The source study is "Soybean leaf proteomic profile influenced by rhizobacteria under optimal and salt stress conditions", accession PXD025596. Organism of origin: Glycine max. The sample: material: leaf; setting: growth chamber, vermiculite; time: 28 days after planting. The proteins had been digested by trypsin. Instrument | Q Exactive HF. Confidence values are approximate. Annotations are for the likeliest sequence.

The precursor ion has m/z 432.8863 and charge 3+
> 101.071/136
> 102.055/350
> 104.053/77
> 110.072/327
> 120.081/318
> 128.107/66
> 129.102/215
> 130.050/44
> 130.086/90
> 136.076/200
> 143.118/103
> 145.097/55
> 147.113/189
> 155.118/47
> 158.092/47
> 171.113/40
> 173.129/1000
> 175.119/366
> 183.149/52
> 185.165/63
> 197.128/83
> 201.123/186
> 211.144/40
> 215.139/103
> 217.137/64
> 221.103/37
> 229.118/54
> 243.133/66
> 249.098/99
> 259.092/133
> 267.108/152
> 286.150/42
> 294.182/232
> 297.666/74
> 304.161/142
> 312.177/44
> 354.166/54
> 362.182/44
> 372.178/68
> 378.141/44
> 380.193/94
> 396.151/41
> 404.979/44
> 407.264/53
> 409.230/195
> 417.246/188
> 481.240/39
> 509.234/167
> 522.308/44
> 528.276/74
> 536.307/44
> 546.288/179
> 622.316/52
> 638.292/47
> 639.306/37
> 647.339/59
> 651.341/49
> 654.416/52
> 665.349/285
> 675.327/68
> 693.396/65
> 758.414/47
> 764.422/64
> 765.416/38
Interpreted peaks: 102.055 [Imm-E], 110.072 [Imm-H], 158.092 [y1-NH3], 175.119 [y1], 215.139 [a2], 243.133 [b2], 286.150 [y2-H2O], 304.161 [y2], 354.166 [internal ELE-H2O], 362.182 [b3-H2O], 372.178 [internal ELE], 378.141 [internal EHE-H2O], 380.193 [b3], 396.151 [internal EHE], 417.246 [y3], 481.240 [a4], 509.234 [b4], 528.276 [y4-H2O], 546.288 [y4], 622.316 [b5], 675.327 [y5]
Sequences that fit:
* LEHELEELER: secure, 99%
Modifications: none
Formula: C55H89N15O21
Monoisotopic mass: 1295.6357 Da
Matched intensity: 34%
Cleavages seen: 8 of 9
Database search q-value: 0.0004
Protein: oligopeptidase A (LOC100776634, I1J4X9)
Location: 125-134